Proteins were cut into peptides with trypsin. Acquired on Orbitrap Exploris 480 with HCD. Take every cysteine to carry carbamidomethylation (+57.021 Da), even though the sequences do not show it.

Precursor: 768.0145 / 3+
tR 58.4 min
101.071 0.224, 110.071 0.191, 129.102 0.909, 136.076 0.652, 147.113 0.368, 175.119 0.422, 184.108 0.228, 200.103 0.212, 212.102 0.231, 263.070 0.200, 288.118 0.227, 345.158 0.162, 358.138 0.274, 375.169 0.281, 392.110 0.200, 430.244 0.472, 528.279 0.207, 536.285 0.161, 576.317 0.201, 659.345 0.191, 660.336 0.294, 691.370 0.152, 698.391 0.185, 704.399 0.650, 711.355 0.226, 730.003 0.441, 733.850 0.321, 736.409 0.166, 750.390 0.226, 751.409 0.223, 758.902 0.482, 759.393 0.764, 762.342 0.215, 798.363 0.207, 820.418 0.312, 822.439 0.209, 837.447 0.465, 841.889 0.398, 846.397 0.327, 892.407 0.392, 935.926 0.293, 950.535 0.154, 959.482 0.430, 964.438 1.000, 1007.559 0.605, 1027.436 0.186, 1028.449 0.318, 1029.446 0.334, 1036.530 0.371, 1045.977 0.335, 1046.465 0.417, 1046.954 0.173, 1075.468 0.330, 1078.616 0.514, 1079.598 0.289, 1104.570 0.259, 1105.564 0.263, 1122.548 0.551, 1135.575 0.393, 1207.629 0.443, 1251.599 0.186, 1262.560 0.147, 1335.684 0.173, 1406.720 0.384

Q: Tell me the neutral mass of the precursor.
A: 2301.022 Da, obtained as 3 × (m/z − 1.00728).

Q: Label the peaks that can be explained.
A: 147.113 is y1 +K; 751.409 is y6; 822.439 is y7 +A; 1036.530 is y9 +DV; 733.850 is y13²⁺; 798.363 is y14²⁺ +E; 841.889 is y15²⁺ +S; 892.407 is y16²⁺ +T; 935.926 is y17²⁺ +S; 964.438 is y18²⁺ +G; 1045.977 is y19²⁺ +Y; 730.003 is y20³⁺ +P; 212.102 is b2 +NP; 375.169 is b3 +Y; 129.102 is y1-H2O; 358.138 is b3-NH3; 184.108 is a2; 762.342 is precursor-NH3³⁺; 136.076 is imm Y

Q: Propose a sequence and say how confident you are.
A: NPYGSTSEGNCVDVAKEAFEK
Confidence: very strong
Not ruled out: none found
Probably mixed in: KAQEAGITTVVFDR (2+, m/z 767.91): 175.119 is y1; 528.279 is b5; 536.285 is y4; 837.447 is y7; 950.535 is y8; 1207.629 is y11; 1335.684 is y12; 1406.720 is y13